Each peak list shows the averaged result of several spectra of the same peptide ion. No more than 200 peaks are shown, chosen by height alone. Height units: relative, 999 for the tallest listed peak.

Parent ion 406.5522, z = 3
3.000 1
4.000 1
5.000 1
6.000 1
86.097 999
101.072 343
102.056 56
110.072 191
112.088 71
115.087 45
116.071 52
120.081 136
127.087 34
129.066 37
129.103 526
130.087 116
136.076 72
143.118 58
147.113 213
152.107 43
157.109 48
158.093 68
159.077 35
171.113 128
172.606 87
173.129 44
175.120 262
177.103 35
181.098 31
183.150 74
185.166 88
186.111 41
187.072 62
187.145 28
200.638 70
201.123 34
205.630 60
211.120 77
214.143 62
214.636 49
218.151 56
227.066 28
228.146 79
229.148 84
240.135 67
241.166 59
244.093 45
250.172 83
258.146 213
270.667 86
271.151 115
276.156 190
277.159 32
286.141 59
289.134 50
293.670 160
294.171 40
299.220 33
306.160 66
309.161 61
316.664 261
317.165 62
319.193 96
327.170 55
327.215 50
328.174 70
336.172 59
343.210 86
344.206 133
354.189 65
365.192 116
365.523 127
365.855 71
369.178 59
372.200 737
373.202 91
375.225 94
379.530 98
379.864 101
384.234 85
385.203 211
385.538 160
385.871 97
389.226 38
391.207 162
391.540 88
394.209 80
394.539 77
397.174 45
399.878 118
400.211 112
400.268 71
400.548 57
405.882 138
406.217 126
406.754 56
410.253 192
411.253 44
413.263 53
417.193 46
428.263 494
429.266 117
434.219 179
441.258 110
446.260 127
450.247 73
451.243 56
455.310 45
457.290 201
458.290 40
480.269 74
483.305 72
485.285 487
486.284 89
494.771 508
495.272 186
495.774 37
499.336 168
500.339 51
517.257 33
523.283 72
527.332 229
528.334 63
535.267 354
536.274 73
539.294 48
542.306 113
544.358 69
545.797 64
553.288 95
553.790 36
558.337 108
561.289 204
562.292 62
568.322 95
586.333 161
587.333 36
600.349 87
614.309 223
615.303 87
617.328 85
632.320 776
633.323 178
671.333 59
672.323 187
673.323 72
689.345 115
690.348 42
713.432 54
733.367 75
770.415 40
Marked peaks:
| m/z | ion |
|---|---|
| 86.10 | immonium L/I |
| 632.32 | y5 |
| 372.20 | b3 |
| 485.29 | b4 |
| 535.27 | y4 |
| 101.07 | immonium Q |
| 175.12 | y1 |
| 316.66 | y5++ |
| 614.31 | y5-H2O |
| 457.29 | a4 |
| 434.22 | y3 |
| 633.32 | y5 isotope |
| 586.33 | b5 |
| 293.67 | b5++ |
| 344.21 | a3 |
| 271.15 | b2 |
| 558.34 | a5 |
| 568.32 | b5-H2O |
| 373.20 | b3 isotope |
| 486.28 | b4 isotope |
| 615.30 | y5-H2O isotope |
| 733.37 | y6 |
| 536.27 | y4 isotope |
| 112.09 | immonium R-NH3 |
| 158.09 | y1-NH3 |
| 306.16 | y2 |
| 354.19 | b3-H2O |
| 317.17 | y5++ isotope |
| 309.16 | internal PTQ-H2O |
| 327.17 | internal PTQ |
| 289.13 | y2-NH3 |
| 157.11 | y1-H2O |
| 417.19 | y3-NH3 |
| 294.17 | b5++ isotope |
| 458.29 | a4 isotope |
| 587.33 | b5 isotope |
| 517.26 | y4-H2O |
Likeliest peptide: RNTLTPTQMR (secure, 99%)
PTMs: none; Monoisotopic mass: 1216.6346 Da; Intensity explained: 39%; Bonds covered: 8 of 9; Protein match: GTPase Der (der, P0A6P5)

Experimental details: Sample origin: Escherichia coli. Fragmentation technique: HCD.